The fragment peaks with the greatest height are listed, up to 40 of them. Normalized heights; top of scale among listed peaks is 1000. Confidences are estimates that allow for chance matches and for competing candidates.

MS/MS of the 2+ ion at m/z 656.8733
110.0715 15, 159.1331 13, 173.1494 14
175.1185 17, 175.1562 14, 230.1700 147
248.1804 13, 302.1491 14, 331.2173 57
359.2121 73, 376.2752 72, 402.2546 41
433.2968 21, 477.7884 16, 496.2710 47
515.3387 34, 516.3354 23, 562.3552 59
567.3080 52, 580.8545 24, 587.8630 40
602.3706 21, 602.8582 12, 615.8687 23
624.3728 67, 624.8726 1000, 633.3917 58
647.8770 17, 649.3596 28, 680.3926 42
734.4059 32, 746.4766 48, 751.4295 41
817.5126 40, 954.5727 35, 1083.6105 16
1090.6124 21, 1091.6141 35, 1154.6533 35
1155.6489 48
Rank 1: [TMT6plex]-TALSM[Oxidation]MGK[TMT6plex]
P(correct): 0.50
Not ruled out: [TMT6plex]-TALSMM[Oxidation]GK[TMT6plex], 0.40
Too few site-determining ions to place the modification firmly.
Protein's organism: Oceanidesulfovibrio marinus
Observed mass: 1311.732 Da
Interpreted peaks under the best match: whole tag at 230.1700, b1 at 331.2173, y1 at 376.2752, b2 at 402.2546, y2 at 433.2968, b3 at 515.3387, b4 at 602.3706, parent-CH4SO++ at 624.8726, y5-CH4SO at 734.4059
Looks chimeric with: [TMT6plex]-EHALAWK[TMT6plex] [z=2] - b2 at 496.2710, y2 at 562.3552, b3 at 567.3080, y3 at 633.3917, b4 at 680.3926, y4 at 746.4766, b5 at 751.4295, y5 at 817.5126, y6 at 954.5727

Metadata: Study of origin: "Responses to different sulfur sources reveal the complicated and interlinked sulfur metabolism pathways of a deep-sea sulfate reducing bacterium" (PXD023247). Organism: Oceanidesulfovibrio marinus. Proteins were subjected to digestion with trypsin. Mass spectrometer Q Exactive Plus, fragmentation HCD.